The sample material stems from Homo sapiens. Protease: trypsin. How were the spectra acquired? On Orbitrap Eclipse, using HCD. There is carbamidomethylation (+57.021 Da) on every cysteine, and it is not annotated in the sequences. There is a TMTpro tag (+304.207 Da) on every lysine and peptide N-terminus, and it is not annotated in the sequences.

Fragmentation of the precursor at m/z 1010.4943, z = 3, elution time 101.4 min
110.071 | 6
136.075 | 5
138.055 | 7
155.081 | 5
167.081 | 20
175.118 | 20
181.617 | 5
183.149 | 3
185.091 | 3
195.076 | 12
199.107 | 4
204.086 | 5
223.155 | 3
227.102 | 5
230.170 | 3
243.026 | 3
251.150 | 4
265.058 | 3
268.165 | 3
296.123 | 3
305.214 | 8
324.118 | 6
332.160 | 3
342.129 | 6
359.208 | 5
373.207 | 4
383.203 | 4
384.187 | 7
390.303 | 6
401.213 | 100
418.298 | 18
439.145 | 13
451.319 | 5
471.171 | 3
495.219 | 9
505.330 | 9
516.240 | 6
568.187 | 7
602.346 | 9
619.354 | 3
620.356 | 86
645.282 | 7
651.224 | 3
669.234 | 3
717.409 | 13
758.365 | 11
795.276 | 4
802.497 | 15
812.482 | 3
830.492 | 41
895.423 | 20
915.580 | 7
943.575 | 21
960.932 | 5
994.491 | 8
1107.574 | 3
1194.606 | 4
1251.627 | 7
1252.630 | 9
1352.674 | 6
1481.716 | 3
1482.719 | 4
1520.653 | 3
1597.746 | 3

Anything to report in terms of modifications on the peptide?
Yes, it has phosphorylation on S8.

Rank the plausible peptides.
LSDPLLPS(ph)PEDETGSLVHLEDPER - secure

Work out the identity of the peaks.
110.071 -> immonium H, 175.118 -> y1, 199.107 -> PE-CO internal, 223.155 -> HL-CO internal, 227.102 -> PE internal, 251.150 -> HL internal, 265.058 -> PS(ph) internal, 305.214 -> tag ion, 324.118 -> PED-H2O internal, 342.129 -> PED internal, 383.203 -> y3-H2O, 384.187 -> y3-NH3, 390.303 -> a1, 401.213 -> y3, 418.298 -> b1, 471.171 -> PEDE internal, 495.219 -> HLED internal, 505.330 -> b2, 516.240 -> y4, 602.346 -> b3-H2O, 620.356 -> b3, 645.282 -> y5, 717.409 -> b4, 758.365 -> y6, 802.497 -> a5, 812.482 -> b5-H2O, 830.492 -> b5, 895.423 -> y7, 915.580 -> a6, 943.575 -> b6, 994.491 -> y8, 1107.574 -> y9, 1194.606 -> y10, 1251.627 -> y11, 1252.630 -> y11 isotope, 1352.674 -> y12, 1481.716 -> y13, 1482.719 -> y13 isotope

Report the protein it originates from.
Protein phosphatase Slingshot homolog 1 (SSH1, Q8WYL5), residues 514 to 537.

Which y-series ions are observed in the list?
y1, y3, y4, y5, y6, y7, y8, y9, y10, y11, y12 and y13.

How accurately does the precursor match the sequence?
Theoretical m/z 1010.4940; mass error +0.3 ppm.